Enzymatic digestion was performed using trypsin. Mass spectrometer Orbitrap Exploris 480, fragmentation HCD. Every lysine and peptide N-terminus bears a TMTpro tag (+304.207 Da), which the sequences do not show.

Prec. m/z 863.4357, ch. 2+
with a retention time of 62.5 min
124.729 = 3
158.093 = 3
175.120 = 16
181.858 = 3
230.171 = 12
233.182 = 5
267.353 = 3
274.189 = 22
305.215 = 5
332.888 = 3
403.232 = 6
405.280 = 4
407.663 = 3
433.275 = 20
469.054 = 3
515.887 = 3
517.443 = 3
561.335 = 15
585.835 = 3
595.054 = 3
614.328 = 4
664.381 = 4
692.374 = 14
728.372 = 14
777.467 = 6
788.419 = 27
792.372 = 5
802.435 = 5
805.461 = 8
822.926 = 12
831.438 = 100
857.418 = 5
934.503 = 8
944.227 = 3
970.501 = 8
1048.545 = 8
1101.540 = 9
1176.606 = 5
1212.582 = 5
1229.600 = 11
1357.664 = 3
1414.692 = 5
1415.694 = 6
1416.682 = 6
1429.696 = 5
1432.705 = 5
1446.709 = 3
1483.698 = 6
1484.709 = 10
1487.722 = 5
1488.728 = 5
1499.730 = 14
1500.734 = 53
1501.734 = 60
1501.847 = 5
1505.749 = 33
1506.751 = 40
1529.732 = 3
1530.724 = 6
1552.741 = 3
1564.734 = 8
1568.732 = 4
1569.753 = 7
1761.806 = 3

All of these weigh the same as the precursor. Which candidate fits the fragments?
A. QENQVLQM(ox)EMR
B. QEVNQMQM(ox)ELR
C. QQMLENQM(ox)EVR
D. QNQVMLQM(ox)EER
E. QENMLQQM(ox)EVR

Pick C, QQMLENQM(ox)EVR.

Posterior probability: 0.99
Peaks accounted for:
158.09,y1-NH3
175.12,y1
274.19,y2
305.22,intact tag
403.23,y3
405.28,a1
433.28,b1
561.34,b2
614.33,y5-CH4SO
664.38,a3
692.37,b3
728.37,y6-CH4SO
777.47,a4
792.37,y6
805.46,b4
831.44,parent-CH4SO^2
857.42,y7-CH4SO
934.50,b5
970.50,y8-CH4SO
1048.55,b6
1101.54,y9-CH4SO
1176.61,b7
1229.60,y10-CH4SO